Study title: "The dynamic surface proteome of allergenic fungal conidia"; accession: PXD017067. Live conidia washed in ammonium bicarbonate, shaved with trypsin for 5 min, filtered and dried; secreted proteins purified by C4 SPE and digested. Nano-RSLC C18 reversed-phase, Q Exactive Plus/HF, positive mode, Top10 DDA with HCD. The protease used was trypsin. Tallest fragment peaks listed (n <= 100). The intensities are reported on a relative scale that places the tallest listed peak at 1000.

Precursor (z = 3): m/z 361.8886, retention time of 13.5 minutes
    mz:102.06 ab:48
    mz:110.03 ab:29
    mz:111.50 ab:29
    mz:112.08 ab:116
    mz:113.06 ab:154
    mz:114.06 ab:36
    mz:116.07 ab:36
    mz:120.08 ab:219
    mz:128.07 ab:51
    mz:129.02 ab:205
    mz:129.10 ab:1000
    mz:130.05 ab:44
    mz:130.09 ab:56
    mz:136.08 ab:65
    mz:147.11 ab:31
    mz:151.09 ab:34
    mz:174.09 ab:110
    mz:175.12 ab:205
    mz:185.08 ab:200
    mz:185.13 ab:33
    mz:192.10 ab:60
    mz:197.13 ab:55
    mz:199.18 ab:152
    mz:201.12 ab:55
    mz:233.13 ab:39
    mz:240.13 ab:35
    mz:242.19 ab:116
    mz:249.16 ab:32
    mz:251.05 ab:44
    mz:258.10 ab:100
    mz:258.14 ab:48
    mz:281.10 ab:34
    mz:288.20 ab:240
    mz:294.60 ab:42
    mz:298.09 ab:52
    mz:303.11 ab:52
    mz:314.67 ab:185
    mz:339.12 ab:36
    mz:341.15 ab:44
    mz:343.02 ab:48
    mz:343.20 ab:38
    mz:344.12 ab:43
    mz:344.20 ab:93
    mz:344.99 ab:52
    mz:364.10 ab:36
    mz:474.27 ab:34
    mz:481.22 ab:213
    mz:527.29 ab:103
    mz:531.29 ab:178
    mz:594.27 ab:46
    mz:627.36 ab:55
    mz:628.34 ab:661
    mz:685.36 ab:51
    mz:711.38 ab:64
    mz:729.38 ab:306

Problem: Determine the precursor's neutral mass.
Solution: Evaluating 3 × (m/z − 1.00728) gives 1082.644 Da.

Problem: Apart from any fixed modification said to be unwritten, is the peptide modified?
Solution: No, none.

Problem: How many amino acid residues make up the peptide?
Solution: 10 residues in total.

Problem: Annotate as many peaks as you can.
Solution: 175.12 y1, 288.20 y2, 474.27 y4, 531.29 y5, 628.34 y6, 314.67 y6(2+), 729.38 y7, 711.38 y7-H2O, 199.18 a2, 341.15 int PGGE, 102.06 immonium E

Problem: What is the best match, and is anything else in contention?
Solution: IIKTPGGELR, confident, 99%

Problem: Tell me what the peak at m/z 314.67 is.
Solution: The peak at m/z 314.67 is assigned to y6(2+), which represents the last 6 residues (PGGELR), charge 2+.

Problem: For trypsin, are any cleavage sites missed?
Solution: 1, located after K3.

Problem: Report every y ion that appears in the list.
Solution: y1, y2, y4, y5, y6 and y7.

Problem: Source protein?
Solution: Ribosomal protein L34 protein, putative (AFUA_2G03040, Q4WI54, Aspergillus fumigatus), residues 98 to 107.